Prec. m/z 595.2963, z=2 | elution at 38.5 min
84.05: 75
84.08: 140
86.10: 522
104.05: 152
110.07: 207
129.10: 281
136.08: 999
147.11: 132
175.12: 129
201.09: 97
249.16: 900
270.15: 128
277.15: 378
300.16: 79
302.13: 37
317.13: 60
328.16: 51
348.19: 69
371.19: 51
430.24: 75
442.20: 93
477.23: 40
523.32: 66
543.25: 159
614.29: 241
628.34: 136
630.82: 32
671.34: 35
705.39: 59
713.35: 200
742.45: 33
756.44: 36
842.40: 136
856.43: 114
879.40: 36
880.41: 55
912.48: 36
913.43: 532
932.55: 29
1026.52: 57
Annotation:
immonium Y: 136.08
a2: 249.16
y9: 913.43
immonium L/I: 86.10
b2: 277.15
y6: 614.29
y7: 713.35
y5: 543.25
y8: 842.40
y2: 270.15
internal AE: 201.09
y4: 442.20
internal AEV: 300.16
immonium E-H2O: 84.05
b3: 348.19
y10: 1026.52
internal AEVA: 371.19
b4: 477.23
What it could be:
1. YLAEVATGDDK[+8.0142] (very strong, 99%)
Calculated monoisotopic mass: 1188.5754 Da; Precursor mass error: +2.2 ppm; Share of listed intensity explained: 71%; Cleavages seen: 8 of 10; Protein: 14-3-3 protein sigma (Sfn, O70456); Location: 130-140; Species: Mus musculus; Order not shown by the fragments: G8-D9, D10-K11

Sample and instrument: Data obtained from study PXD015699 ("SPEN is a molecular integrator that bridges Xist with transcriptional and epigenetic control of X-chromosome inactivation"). Organism of origin: Mus musculus. Sample conditions: material: nuclear extract; extract: GFP-trap immunoprecipitate. Enzyme used for proteolysis: trypsin. The peptide ions were fragmented by HCD; the mass spectrometer was Q Exactive HF-X.